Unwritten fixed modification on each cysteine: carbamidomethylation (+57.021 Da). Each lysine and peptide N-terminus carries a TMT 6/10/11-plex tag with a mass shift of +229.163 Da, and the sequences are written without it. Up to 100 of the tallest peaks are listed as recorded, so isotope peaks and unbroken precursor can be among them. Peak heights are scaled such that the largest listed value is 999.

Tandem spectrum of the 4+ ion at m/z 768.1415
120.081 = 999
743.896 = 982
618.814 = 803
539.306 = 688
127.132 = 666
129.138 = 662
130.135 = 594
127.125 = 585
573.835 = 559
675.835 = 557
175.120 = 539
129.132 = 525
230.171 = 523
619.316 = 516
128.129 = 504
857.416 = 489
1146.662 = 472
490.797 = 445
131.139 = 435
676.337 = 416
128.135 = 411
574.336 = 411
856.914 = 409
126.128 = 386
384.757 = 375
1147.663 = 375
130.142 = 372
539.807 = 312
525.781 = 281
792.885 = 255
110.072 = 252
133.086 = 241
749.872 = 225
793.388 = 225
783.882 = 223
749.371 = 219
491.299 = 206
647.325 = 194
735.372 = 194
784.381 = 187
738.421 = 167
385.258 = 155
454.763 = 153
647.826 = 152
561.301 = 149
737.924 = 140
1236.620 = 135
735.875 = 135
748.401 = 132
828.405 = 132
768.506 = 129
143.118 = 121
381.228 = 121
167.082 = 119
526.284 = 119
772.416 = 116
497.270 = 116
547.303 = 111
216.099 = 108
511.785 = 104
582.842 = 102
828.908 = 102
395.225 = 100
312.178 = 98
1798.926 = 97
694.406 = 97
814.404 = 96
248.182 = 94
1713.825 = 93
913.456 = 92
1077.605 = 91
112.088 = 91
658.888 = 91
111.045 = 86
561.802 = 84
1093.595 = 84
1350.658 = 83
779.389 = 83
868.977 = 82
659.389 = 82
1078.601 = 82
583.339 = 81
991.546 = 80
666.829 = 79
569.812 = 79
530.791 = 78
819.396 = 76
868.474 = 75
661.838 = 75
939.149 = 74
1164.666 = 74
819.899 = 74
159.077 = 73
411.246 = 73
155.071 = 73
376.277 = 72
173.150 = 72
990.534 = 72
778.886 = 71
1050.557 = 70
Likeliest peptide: RQSSTFGGADGGFSAGIPS(+79.97)PDKVHR
Match probability: 99%
Elemental formula: C124[13C]8H208N37[15N]2O43P
Theoretical neutral mass: 3068.5235 Da
Intensity explained: 77%
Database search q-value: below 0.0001
Neutral mass: 3068.537 Da
Residues the ladder does not order: R1-T5, F6-G7, P18-S19, P20-D21
Matched peaks: y1 at 175.120; y2 at 312.178; y3 at 411.246; y4++ at 384.757; y6++ at 490.797; b5++ at 395.225; b7++ at 497.270; b8 at 1050.557; b8++ at 525.781; b9++ at 561.301; b10 at 1236.620; b10++ at 618.814; b11++ at 647.325; b12 at 1350.658; b12++ at 675.835; b13++ at 749.371; b14++ at 792.885; b15++ at 828.405; b16++ at 856.914; b17++ at 913.456; y8-H3PO4 at 1146.662; y8-H3PO4++ at 573.835; y10-H3PO4++ at 658.888; y11-H3PO4++ at 694.406; y12-H3PO4++ at 737.924; y15-H3PO4++ at 868.474; b5-NH3 at 772.416; b12-H2O++ at 666.829; b14-H2O++ at 783.882; b15-H2O++ at 819.396; int. SA at 159.077; int. QS at 216.099; immonium H at 110.072; immonium R-NH3 at 112.088; immonium F at 120.081; whole tag at 230.171; reporter ion at 126.128; reporter ion at 127.125; reporter ion at 127.132; reporter ion at 128.129; reporter ion at 128.135; reporter ion at 129.132; reporter ion at 129.138; reporter ion at 130.135; reporter ion at 130.142; reporter ion at 131.139; y4++ isotope at 385.258; y6++ isotope at 491.299; b8++ isotope at 526.284; b9++ isotope at 561.802; y8-H3PO4++ isotope at 574.336; b10++ isotope at 619.316; b11++ isotope at 647.826; y10-H3PO4++ isotope at 659.389; b12++ isotope at 676.337; y12-H3PO4++ isotope at 738.421; b13++ isotope at 749.872; b14-H2O++ isotope at 784.381; b14++ isotope at 793.388; b15-H2O++ isotope at 819.899; b15++ isotope at 828.908; b16++ isotope at 857.416; y15-H3PO4++ isotope at 868.977; y8-H3PO4 isotope at 1147.663

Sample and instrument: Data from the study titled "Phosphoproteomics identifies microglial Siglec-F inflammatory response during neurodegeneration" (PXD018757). Organism: Mus musculus. Phosphoproteomics of mouse models of neurodegeneration (CK-p25, 5XFAD, Tau P301S) in hippocampus and cortex, compared with wild-type or control mice. TMT-multiplexed peptides were enriched for phosphotyrosine, MAPK/CDK substrate motifs or global phosphopeptides. The peptides result from digestion with trypsin. Peptides were fragmented with HCD.